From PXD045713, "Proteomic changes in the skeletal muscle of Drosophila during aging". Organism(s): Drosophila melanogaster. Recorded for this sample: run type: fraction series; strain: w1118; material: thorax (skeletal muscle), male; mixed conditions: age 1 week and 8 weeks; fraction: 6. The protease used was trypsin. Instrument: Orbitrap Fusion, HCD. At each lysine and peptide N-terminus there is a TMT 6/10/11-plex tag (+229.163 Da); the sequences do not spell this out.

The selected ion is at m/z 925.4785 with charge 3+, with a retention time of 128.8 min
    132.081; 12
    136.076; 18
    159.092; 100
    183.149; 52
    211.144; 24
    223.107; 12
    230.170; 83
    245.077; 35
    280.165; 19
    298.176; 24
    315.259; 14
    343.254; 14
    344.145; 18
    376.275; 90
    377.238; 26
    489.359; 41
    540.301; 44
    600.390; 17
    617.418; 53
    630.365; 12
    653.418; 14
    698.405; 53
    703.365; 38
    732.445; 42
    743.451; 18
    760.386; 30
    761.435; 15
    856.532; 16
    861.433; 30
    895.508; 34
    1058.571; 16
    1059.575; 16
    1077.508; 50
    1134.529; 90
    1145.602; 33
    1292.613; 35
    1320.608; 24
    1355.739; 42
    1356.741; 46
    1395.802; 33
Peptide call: FYYGTTDGWVPISYYDQLK - near certain
Mods: only the fixed ones | Cleavages seen: 16 of 18 | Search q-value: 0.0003 | Protein match: Lipid droplet-associated hydrolase (sturkopf, Q9W0H3) | Organism: Drosophila melanogaster | Neutral mass: 2773.414 Da
Matched peaks:
376.275 → y1
489.359 → y2
617.418 → y3
732.445 → y4
895.508 → y5
1058.571 → y6
1145.602 → y7
1355.739 → y9
377.238 → b1
540.301 → b2
703.365 → b3
760.386 → b4
861.433 → b5
1077.508 → b7
1134.529 → b8
1320.608 → b9
600.390 → y3-NH3
1292.613 → a9
183.149 → int. PI-CO
211.144 → int. PI
280.165 → int. PIS-H2O
298.176 → int. PIS
136.076 → immonium Y
159.092 → immonium W
230.170 → intact tag
1059.575 → y6+i
1356.741 → y9+i